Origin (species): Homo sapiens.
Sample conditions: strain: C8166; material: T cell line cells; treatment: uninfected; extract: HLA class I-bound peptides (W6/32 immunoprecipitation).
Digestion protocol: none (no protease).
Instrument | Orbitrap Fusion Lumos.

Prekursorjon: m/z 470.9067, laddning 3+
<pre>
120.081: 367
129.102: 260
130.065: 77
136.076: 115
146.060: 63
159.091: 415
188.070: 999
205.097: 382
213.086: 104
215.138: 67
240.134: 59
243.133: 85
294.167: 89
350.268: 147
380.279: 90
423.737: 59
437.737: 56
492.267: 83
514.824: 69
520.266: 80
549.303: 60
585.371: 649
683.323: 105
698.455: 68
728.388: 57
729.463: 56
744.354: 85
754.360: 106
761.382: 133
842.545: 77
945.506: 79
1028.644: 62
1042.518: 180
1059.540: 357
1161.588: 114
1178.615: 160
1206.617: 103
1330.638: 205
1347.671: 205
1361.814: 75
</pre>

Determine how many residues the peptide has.
11 residues long.

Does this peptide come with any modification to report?
The answer is no.

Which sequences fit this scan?
KEKYPDLANFW
Match confidence: confident

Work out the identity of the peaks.
y1 = 205.097, b4 = 549.303, b6 = 761.382, b7²⁺ = 437.737, b8 = 945.506, b9 = 1059.540, b10 = 1206.617, b2-H2O = 240.134, b6-NH3 = 744.354, b9-NH3 = 1042.518, a10 = 1178.615, imm F = 120.081, imm Y = 136.076, imm W = 159.091

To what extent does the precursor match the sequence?
The theoretical m/z is 470.9066, which gives an error of +0.2 ppm.

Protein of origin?
Formin-like protein 3 (FMNL3, Q8IVF7), residues 817 to 827.

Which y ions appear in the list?
y1.